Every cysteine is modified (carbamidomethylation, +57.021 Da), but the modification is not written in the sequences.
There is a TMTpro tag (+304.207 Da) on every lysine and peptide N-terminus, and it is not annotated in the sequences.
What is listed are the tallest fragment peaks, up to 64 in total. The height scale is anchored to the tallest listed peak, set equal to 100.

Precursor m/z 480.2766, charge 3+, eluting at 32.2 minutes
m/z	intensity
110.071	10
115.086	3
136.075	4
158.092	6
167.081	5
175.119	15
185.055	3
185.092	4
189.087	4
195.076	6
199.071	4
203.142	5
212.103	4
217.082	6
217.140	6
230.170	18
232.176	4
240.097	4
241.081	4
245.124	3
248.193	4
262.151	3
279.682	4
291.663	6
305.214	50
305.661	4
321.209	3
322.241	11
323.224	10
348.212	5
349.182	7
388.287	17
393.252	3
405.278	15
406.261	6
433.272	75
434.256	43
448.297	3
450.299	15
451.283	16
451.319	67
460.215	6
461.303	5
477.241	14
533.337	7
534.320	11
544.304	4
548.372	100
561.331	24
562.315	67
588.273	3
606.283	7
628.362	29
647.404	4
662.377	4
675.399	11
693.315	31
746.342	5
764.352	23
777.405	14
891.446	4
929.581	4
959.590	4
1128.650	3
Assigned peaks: y(1) +K (451.319), y(2) +P (548.372), b(1) +Q (433.272), b(2) +Q (561.331), b(3) +T (662.377), b(4) +D (777.405), b(5) +N (891.446), b(2)-NH3 (544.304), a(1) (405.278), a(2) (533.337), cleaved tag (305.214)
ID: QQTDNPK - 99%
Monoisotopic mass: 1437.8073 Da
Backbone bonds with an ion: 6 of 6
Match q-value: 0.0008
Protein: Utrophin (Utrn, E9Q6R7)
Taxon: Mus musculus
Precursor neutral mass: 1437.808 Da
Order not shown by the fragments: none

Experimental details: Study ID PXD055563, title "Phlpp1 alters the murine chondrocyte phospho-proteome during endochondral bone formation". Organism(s): Mus musculus. The peptides come from proteins digested with trypsin. Instrument used: Orbitrap Fusion Lumos.